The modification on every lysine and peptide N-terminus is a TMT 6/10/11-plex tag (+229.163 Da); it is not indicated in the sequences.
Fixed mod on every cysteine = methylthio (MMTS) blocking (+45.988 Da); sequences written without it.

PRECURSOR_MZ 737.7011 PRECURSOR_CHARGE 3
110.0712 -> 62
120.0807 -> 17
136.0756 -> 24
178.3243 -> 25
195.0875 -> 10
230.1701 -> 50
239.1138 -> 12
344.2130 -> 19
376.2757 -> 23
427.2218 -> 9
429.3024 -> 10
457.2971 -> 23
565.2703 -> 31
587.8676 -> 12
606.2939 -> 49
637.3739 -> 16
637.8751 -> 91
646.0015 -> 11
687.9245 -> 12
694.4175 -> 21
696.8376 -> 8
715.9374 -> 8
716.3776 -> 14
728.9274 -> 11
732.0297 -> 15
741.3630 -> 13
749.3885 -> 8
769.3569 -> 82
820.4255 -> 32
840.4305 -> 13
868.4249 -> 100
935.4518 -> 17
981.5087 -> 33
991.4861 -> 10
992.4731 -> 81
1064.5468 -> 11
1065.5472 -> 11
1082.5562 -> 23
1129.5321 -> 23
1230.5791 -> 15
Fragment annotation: 749.3885 y4+ | 820.4255 y5+ | 935.4518 y6+ | 992.4731 y7+ | 1129.5321 y8+ | 565.2703 y8++ | 1230.5791 y9+ | 344.2130 b1+ | 457.2971 b2+ | 606.2939 b3+ | 769.3569 b4+ | 868.4249 b5+ | 981.5087 b6+ | 1082.5562 b7+ | 1064.5468 b7-H2O+ | 429.3024 a2+ | 741.3630 a4+ | 840.4305 a5+ | 732.0297 p-NH3+++ | 195.0875 HG internal | 239.1138 TH internal | 110.0712 imm. H | 136.0756 imm. Y | 230.1701 whole tag | 1065.5472 b7-H2O+ isotope
Leading candidate: NICYVITHGDAKDQ[Deamidated]E [high, 95%]
Mods: deamidation on Q14
Matched intensity: 73%

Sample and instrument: In terms of species, the sample is from Mus musculus. Sample details: strain: C57BL/6J; material: quadriceps muscle; extract: TiO2 phosphopeptide enrichment (acetyl-lysine flow-through); sex: male; mixed groups: young, aged, aged + Corylin, pooled reference. Protease for the digest: trypsin. Instrument for these spectra: Orbitrap Fusion Lumos.